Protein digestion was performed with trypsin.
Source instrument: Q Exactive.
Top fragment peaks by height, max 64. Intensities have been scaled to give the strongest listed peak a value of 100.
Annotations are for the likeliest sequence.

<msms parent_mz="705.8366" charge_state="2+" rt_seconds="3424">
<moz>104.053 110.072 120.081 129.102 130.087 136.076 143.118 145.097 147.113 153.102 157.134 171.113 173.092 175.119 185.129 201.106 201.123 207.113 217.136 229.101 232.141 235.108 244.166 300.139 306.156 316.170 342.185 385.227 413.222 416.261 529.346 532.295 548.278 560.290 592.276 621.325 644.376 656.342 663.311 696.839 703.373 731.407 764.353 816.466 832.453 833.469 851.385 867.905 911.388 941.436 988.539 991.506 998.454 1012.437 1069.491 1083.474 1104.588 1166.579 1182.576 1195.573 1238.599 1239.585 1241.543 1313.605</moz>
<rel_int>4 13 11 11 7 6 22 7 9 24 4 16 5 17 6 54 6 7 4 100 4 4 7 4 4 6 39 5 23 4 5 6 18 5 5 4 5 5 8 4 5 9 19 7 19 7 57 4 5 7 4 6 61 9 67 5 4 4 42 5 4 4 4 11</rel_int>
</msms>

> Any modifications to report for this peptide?
No.

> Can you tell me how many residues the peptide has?
14 amino acid residues.

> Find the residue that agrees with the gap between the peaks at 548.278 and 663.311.
Gap of 115.033 observed, consistent with residue mass 115.027 for aspartate (D).

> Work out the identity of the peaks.
mz,ion
175.119,y1 +R
232.141,y2 +G
548.278,y6
663.311,y7 +D
764.353,y8 +T
851.385,y9 +S
998.454,y10 +F
1069.491,y11 +A
1182.576,y12 +I
1313.605,y13 +M
229.101,b2 +PM
342.185,b3 +I
413.222,b4 +A
560.290,b5 +F
201.106,a2
385.227,a4
532.295,a5
696.839,prec-H2O(2+)
157.134,IA-CO internal
185.129,IA internal
207.113,FS-CO internal
235.108,FS internal
316.170,MIA internal
104.053,Imm-M
120.081,Imm-F

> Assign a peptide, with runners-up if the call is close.
PMIAFSTDSSAAGR, almost certain

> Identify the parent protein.
Penicillin-binding protein activator (EHO51_04030, A0A3G8M4U5, Methylocystis rosea), residues 158 to 171; it is shared, with other genes numbering 1.

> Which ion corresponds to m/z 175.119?
The identity of the m/z 175.119 peak is y1: the last residue (R), charge 1+.

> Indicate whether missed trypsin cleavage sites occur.
Missed cleavages: none.

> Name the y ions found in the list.
y1, y2, y6, y7, y8, y9, y10, y11, y12 and y13.